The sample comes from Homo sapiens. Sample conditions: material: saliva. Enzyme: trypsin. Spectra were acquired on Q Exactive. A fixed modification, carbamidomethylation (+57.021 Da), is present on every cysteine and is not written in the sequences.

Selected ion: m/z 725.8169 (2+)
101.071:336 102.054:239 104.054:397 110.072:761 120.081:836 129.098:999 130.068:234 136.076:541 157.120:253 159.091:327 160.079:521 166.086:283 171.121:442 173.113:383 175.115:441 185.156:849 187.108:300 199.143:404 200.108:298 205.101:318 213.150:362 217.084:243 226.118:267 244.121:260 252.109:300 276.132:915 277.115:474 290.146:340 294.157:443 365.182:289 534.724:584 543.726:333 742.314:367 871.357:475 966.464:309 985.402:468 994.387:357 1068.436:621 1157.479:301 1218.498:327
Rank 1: HNLFDDENTAQF - 0.95; HNFLDDENTAQF - 0.05
Two adjacent residues could be the other way round.
Error: +2.2 ppm
Matched intensity: 44%
Cleavages seen: 7 of 11
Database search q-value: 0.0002
Source protein: Kallikrein-1 (KLK1, P06870)
Taxon: Homo sapiens
Neutral mass: 1449.619 Da
Termini: one end was not made by the enzyme
Stretches of unproven order: H1-N2, L3-D6
Labelled peaks (top candidate): imm(Q) 101.071, imm(E) 102.054, imm(H) 110.072, imm(F) 120.081, y1 166.086, b2 252.109, y2-18 276.132, y2-17 277.115, y3 365.182, b9-18^2+ 534.724, b9^2+ 543.726, b6 742.314, b7 871.357, b8 985.402, b9-18 1068.436, b10 1157.479